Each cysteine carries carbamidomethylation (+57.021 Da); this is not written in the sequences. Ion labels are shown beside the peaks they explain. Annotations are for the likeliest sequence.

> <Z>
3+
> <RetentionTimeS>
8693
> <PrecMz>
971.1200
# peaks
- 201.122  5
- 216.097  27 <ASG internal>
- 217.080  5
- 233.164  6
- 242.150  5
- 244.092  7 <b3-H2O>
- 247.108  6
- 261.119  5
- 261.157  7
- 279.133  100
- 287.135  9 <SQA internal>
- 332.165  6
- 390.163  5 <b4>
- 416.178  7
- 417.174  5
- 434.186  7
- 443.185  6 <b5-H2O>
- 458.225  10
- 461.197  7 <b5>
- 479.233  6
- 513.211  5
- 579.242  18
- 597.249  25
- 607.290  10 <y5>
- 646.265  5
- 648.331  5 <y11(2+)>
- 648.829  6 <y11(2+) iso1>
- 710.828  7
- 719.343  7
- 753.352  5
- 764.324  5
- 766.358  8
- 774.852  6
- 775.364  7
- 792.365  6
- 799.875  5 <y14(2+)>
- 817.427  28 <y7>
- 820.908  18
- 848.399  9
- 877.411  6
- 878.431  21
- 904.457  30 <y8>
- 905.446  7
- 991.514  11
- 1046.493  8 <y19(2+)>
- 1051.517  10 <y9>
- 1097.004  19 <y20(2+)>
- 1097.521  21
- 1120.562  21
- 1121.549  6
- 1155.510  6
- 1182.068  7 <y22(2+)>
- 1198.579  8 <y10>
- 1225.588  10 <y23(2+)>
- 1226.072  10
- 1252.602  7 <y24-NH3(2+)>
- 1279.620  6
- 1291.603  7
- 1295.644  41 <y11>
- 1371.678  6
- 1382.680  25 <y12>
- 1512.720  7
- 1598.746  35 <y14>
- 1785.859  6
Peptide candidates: {"SSSQASGITGSYSVSESPFFSPIHLHSN via the M+1 peak": "highly likely, 90%"}
Calculated monoisotopic mass: 2909.3468 Da; Matched intensity: 41%; Bond coverage: 13 of 27; From protein: Mitotic interactor and substrate of PLK1 (MISP, Q8IVT2); Position in protein: 588-615; Species: Homo sapiens; Residues the ladder does not order: S1-Q4, G7-I8, G10-V14, S15-E16, P22-I23, H24-N28

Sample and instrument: The sample was obtained from Homo sapiens. The method of fragmentation was HCD.